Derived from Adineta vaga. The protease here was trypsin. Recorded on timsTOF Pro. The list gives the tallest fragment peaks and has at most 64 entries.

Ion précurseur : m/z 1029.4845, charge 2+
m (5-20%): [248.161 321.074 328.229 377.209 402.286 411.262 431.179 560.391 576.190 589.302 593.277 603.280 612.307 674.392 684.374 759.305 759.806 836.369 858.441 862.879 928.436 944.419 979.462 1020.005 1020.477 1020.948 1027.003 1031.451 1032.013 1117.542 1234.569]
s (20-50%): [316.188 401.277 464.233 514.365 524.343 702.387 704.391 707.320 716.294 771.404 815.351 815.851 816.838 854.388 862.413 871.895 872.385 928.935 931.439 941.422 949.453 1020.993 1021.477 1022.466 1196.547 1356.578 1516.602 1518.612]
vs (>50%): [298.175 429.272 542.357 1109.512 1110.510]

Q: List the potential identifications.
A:
- TTIIIC(cam)C(cam)SPASFNESETK, confident, 99%

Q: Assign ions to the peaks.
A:
  248.161 y2
  298.175 b3-H2O
  316.188 b3
  377.209 y3
  401.277 a4
  411.262 b4-H2O
  429.272 b4
  464.233 y4
  514.365 a5
  524.343 b5-H2O
  542.357 b5
  593.277 y5
  674.392 a6
  684.374 b6-H2O
  702.387 b6
  707.320 y6
  815.351 y14^2
  815.851 y14^2+i
  854.388 y7
  862.413 b7
  862.879 y15-H2O^2
  871.895 y15^2
  928.436 y16^2
  928.935 y16^2+i
  931.439 b8-H2O
  941.422 y8
  949.453 b8
  1020.477 precursor-H2O^2
  1109.512 y10
  1110.510 y10+i
  1117.542 b10
  1196.547 y11
  1356.578 y12
  1516.602 y13

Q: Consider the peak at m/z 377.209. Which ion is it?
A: The ion y3 gives the peak at m/z 377.209; it corresponds to the last 3 residues (ETK), charge 1+.